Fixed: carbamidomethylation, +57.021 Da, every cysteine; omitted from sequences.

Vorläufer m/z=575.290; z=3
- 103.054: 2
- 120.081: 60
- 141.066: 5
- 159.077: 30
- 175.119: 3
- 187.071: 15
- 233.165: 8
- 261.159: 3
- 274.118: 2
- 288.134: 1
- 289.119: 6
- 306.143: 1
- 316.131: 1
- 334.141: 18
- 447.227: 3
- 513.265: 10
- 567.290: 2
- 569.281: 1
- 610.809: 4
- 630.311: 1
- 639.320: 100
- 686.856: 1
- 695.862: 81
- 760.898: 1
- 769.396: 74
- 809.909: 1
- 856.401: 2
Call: DAFLGSFLYEYSRR (90%)
Elemental formula: C80H114N20O23 | Calculated mass: 1722.8366 Da | Cleavages seen: 6 of 13 | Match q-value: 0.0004 | From protein: Albumin (ALB, P02769) | Protein positions: 347-360 | Taxon: Bos taurus | Measured neutral mass: 1722.848 Da | Residues whose order the peaks leave open: D1-A2, F7-R13
Annotated peaks:
- 103.054: 2 = none
- 120.081: 60 = immonium F
- 141.066: 5 = none
- 159.077: 30 = a2
- 175.119: 3 = y1
- 187.071: 15 = b2
- 233.165: 8 = int. FL-CO
- 261.159: 3 = int. FL
- 274.118: 2 = none
- 288.134: 1 = none
- 289.119: 6 = none
- 306.143: 1 = a3
- 316.131: 1 = b3-H2O
- 334.141: 18 = b3
- 447.227: 3 = b4
- 513.265: 10 = y12+++
- 567.290: 2 = y8++
- 569.281: 1 = precursor-H2O+++
- 610.809: 4 = y9++
- 630.311: 1 = y10-H2O++
- 639.320: 100 = y10++
- 686.856: 1 = y11-H2O++
- 695.862: 81 = y11++
- 760.898: 1 = none
- 769.396: 74 = y12++
- 809.909: 1 = none
- 856.401: 2 = y6-NH3

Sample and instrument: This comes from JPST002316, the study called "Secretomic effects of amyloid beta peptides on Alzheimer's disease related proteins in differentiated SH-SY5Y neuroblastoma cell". Organism: Homo sapiens. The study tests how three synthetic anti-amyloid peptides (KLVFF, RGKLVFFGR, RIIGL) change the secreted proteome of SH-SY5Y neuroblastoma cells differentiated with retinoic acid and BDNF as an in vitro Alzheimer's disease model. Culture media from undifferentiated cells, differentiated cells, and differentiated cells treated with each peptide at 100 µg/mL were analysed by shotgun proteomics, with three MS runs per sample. Sample details: strain: SH-SY5Y; material: culture medium (secretome); differentiation: retinoic acid and BDNF; dose: 100 µg/mL; medium: DMEM with 10% FBS; method: nanoLC ZenoTOF 7600 DDA. Proteolytic enzyme: trypsin. Fragmentation by HCD.